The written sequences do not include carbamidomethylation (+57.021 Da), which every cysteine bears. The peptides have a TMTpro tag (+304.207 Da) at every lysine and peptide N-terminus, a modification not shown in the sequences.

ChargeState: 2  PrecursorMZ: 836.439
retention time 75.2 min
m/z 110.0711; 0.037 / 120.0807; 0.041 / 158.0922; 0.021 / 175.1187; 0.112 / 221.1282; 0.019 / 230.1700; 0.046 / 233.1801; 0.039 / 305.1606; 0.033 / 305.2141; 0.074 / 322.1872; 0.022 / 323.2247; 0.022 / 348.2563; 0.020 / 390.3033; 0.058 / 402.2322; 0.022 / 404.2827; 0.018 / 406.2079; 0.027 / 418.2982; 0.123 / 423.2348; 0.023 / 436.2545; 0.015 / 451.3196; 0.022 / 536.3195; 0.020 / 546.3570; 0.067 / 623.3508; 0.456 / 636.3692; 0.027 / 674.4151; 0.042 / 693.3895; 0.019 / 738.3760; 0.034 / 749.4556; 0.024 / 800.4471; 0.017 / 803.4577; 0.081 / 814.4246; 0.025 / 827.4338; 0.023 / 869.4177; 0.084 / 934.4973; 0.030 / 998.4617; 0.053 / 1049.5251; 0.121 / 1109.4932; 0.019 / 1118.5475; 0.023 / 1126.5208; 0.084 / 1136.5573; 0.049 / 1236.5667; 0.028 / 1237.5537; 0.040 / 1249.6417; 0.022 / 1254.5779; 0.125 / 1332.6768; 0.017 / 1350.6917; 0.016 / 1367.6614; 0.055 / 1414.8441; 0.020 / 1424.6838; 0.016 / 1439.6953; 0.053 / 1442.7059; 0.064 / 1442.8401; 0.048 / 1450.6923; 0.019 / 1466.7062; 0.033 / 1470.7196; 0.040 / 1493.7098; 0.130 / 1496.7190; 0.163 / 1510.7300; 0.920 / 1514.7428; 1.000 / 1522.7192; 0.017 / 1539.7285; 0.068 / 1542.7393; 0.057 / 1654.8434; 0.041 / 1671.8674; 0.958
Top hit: LQQEMDSLTFR (high, 99%)
Intensity explained: 48%; Bond coverage: 10 of 10; Observed mass: 1670.863 Da
Annotation: Imm-F = 120.0807, y1-NH3 = 158.0922, y1 = 175.1187, y2-NH3 = 305.1606, whole tag = 305.2141, y2 = 322.1872, a1 = 390.3033, y3-NH3 = 406.2079, b1 = 418.2982, y3 = 423.2348, y4 = 536.3195, b2 = 546.3570, y5 = 623.3508, b3 = 674.4151, y6 = 738.3760, b4 = 803.4577, precursor-H2O 2+ = 827.4338, y7 = 869.4177, b5 = 934.4973, y8 = 998.4617, b6 = 1049.5251, y9-NH3 = 1109.4932, b7-H2O = 1118.5475, y9 = 1126.5208, b7 = 1136.5573, y10-H2O = 1236.5667, y10-NH3 = 1237.5537, b8 = 1249.6417, y10 = 1254.5779, b9-H2O = 1332.6768, b9 = 1350.6917, precursor = 1671.8674

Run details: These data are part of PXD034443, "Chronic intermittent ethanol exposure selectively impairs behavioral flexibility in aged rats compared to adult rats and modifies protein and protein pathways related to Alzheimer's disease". The biological material was derived from Rattus norvegicus. Conditions of this sample: material: hippocampus; time: aged (70 weeks old at start); tmt mix: ethanol gavage and water gavage rats; fraction: 23. The digest was prepared with trypsin. Spectra from Q Exactive HF.